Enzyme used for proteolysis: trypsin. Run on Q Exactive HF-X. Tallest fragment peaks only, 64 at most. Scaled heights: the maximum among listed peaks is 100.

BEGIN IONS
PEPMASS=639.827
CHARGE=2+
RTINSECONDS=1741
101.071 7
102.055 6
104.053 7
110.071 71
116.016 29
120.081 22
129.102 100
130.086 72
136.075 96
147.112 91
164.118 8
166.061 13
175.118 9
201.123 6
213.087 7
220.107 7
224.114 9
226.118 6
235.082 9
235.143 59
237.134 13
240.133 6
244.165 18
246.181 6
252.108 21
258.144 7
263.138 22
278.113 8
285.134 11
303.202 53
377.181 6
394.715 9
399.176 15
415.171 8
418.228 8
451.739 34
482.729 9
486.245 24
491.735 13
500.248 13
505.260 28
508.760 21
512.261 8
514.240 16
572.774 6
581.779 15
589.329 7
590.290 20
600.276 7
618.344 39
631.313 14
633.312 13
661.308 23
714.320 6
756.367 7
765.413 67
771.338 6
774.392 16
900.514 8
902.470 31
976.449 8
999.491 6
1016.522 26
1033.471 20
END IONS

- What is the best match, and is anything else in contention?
  VYNHFISDGVK, probability 99%

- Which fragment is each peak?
  147.112 (y1) | 246.181 (y2) | 303.202 (y3) | 418.228 (y4) | 505.260 (y5) | 618.344 (y6) | 765.413 (y7) | 902.470 (y8) | 451.739 (y8(2+)) | 1016.522 (y9) | 508.760 (y9(2+)) | 590.290 (y10(2+)) | 263.138 (b2) | 377.181 (b3) | 514.240 (b4) | 661.308 (b5) | 774.392 (b6) | 976.449 (b8) | 1033.471 (b9) | 129.102 (y1-18) | 130.086 (y1-17) | 999.491 (y9-17) | 500.248 (y9-17(2+)) | 581.779 (y10-17(2+)) | 235.143 (a2) | 486.245 (a4) | 633.312 (a5) | 631.313 (prec-17(2+)) | 201.123 (int(IS)) | 224.114 (int(NH-28)) | 252.108 (int(NH)) | 278.113 (int(YN)) | 285.134 (int(HF)) | 399.176 (int(NHF)) | 415.171 (int(YNH)) | 512.261 (int(NHFI)) | 110.071 (immonium H) | 120.081 (immonium F) | 136.075 (immonium Y)

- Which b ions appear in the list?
  b2, b3, b4, b5, b6, b8 and b9.